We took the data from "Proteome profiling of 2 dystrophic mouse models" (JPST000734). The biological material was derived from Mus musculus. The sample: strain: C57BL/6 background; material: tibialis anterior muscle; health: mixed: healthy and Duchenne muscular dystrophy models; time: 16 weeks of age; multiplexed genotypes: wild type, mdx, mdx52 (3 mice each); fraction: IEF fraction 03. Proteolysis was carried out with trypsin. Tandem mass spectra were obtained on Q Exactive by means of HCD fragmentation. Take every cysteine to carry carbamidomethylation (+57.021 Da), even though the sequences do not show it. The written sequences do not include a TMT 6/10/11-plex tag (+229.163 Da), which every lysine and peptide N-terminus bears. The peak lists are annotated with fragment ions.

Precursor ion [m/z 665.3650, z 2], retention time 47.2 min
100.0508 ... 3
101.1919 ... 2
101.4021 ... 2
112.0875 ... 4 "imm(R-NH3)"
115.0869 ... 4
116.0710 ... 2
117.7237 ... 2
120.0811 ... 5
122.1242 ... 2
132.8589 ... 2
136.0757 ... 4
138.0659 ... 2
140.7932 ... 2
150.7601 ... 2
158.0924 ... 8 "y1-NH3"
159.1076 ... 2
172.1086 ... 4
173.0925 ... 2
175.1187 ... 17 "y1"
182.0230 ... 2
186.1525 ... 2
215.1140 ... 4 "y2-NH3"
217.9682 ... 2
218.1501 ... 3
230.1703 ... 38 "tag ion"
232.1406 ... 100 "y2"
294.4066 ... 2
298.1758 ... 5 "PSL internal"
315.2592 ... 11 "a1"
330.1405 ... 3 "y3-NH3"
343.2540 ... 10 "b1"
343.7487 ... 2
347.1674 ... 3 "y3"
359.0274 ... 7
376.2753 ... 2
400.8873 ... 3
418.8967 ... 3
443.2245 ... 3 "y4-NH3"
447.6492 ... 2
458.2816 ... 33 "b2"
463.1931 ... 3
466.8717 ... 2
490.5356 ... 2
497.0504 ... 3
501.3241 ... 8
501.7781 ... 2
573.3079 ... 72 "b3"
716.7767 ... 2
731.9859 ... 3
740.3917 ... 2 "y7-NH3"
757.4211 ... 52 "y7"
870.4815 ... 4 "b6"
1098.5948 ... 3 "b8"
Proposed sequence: LDDPSLLDGR - confident, 99%
Modified residues: only the fixed ones | Molecular formula: C54[13C]4H97N14[15N]O20 | Error: +1.2 ppm | Bond coverage: 7 of 9 | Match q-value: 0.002 | Species: Mus musculus | Observed mass: 1328.715 Da | Residues whose order the peaks leave open: P4-L6